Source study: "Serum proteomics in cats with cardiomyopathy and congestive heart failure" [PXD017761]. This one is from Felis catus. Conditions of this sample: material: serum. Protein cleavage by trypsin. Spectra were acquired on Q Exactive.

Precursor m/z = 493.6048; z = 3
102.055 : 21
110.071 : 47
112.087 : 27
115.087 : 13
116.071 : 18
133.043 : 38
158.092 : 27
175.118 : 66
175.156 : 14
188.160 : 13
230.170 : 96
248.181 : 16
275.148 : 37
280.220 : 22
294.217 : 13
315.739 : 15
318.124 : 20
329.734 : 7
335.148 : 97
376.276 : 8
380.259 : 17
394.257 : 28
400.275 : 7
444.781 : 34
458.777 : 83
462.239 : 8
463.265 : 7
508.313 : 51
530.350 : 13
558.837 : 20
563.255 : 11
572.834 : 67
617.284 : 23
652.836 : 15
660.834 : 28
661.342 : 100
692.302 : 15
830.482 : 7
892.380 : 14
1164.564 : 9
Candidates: {"[+229.1629]-K[+229.1629]AEEVEC[+57.0215]R": "confident"}
Mods: a TMT 6/10/11-plex tag on the N-terminus, a TMT 6/10/11-plex tag on K1 and carbamidomethylation on C7; Chemical formula: C56[13C]8H109N15[15N]2O20S; Theoretical neutral mass: 1477.7965 Da; Precursor error: -2.6 ppm; Share of listed intensity explained: 58%; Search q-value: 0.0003; From protein: Sushi domain-containing protein (F13B, A0ABI7W620); Protein positions: 191-198; Taxon: Felis catus
Fragment ions: 335.15 -> y2, 230.17 -> whole tag, 458.78 -> b4^2+, 572.83 -> b6^2+, 175.12 -> y1, 508.31 -> b5^2+, 133.04 -> Imm-C(cam), 394.26 -> b3^2+, 158.09 -> y1-NH3, 112.09 -> Imm-R-NH3, 102.06 -> Imm-E, 318.12 -> y2-NH3, 692.30 -> y5, 892.38 -> y7, 294.22 -> b1^2+, 563.26 -> y4, 329.73 -> b2^2+